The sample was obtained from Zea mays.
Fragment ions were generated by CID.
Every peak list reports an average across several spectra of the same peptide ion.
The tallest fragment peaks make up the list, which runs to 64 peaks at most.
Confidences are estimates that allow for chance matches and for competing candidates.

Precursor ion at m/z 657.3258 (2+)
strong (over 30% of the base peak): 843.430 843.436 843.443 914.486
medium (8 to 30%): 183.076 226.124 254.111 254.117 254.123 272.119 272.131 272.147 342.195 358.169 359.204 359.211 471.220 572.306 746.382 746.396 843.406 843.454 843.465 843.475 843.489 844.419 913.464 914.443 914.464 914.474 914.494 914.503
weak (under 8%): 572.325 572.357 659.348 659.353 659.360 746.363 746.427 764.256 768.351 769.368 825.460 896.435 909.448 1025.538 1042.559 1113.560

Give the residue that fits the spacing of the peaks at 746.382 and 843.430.
Gap 97.048: proline (P), residue mass 97.053.

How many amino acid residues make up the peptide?
14 residues long.

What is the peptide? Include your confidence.
[Acetyl]-ASAQAPSSAAAPSR - almost certain, 99%

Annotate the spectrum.
b2-H2O = 183.076, b3-H2O = 254.111, b3 = 272.119, int. SAQA = 358.169, y3 = 359.204, b5 = 471.220, y6 = 572.306, y7 = 659.348, y8 = 746.382, y9 = 843.430, y10 = 914.474, y12 = 1113.560

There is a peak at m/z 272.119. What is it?
The ion at m/z 272.119 is b3, corresponding to the first 3 residues (ASA), charge 1+.

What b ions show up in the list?
b3 and b5.

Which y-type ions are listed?
y3, y6, y7, y8, y9, y10 and y12.